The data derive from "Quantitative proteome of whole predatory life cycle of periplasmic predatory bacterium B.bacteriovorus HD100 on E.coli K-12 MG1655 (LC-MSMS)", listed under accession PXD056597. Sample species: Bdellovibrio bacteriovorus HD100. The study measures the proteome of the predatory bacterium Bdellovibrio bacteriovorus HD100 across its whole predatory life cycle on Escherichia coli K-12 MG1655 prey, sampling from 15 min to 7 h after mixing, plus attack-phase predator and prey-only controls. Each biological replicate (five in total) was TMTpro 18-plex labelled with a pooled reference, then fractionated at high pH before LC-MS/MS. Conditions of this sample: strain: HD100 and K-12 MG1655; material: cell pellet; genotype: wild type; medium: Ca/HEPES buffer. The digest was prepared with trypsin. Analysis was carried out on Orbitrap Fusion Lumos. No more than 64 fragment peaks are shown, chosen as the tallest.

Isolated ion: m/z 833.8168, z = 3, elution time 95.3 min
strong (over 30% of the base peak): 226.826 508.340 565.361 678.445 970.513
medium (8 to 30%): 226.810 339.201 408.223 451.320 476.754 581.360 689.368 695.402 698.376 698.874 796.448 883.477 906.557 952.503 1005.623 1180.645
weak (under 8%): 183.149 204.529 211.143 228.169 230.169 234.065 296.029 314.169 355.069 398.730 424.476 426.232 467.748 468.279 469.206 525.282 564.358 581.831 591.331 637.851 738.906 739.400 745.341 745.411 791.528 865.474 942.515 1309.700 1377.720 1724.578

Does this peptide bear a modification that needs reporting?
Yes, this peptide carries a TMTpro tag on the N-terminus and a TMTpro tag on K18.

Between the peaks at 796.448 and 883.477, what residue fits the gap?
The step is 87.029; serine (S) has residue mass 87.032 and matches it.

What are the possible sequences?
[TMTpro]-YINTSSPLQSVVDLLGGK[TMTpro] [0.99]

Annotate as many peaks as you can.
183.15 (PL-CO internal), 211.14 (PL internal), 314.17 (VVD internal), 339.20 (PLQ internal), 426.23 (SPLQ internal), 451.32 (y1), 468.28 (b1), 508.34 (y2), 565.36 (y3), 581.36 (b2), 678.45 (y4), 695.40 (b3), 791.53 (y5), 796.45 (b4), 865.47 (b5-H2O), 883.48 (b5), 906.56 (y6), 942.52 (a6), 952.50 (b6-H2O), 970.51 (b6), 1005.62 (y7), 1180.65 (b8), 1377.72 (b10-H2O)

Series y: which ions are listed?
y1, y2, y3, y4, y5, y6 and y7.